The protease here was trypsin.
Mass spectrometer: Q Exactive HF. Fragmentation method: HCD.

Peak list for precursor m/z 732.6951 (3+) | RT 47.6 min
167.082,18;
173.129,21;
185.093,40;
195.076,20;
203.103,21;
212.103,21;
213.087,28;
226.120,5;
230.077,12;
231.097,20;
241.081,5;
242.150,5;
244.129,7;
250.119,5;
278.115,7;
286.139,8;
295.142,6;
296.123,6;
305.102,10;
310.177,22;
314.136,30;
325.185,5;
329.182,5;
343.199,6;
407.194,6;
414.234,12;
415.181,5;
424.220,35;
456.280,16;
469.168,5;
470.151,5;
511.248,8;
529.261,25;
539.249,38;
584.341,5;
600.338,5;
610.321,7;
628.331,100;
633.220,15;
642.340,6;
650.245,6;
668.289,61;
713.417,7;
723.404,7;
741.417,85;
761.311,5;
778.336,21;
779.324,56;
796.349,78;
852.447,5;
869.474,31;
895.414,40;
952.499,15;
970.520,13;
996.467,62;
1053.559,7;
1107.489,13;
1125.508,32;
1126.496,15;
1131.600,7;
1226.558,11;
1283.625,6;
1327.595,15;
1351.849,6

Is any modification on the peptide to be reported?
Modifications to report: none.

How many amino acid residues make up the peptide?
Number of residues: 19.

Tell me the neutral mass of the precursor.
That works out to 2195.063 Da: (m/z − 1.00728) × 3.

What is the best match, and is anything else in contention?
DGLKDVLQTTETVQEDNYK (0.99)

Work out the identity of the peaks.
int TT-H2O (185.093), int TT (203.103), int TE-H2O (213.087), int DN (230.077), int TE (231.097), int LQ (242.150), int KD (244.129), int NY-CO (250.119), int NY (278.115), b3 (286.139), y2 (310.177), int TVQ (329.182), int KDV (343.199), y3-NH3 (407.194), b4 (414.234), y3 (424.220), int LKDV (456.280), b5-H2O (511.248), b5 (529.261), y4 (539.249), a6 (600.338), b6-H2O (610.321), b6 (628.331), y5 (668.289), a7 (713.417), b7-H2O (723.404), b7 (741.417), y6-H2O (778.336), y6-NH3 (779.324), y6 (796.349), b8-NH3 (852.447), b8 (869.474), y7 (895.414), b9-H2O (952.499), b9 (970.520), y8 (996.467), b10-H2O (1053.559), y9-H2O (1107.489), y9 (1125.508), y10 (1226.558), y11 (1327.595)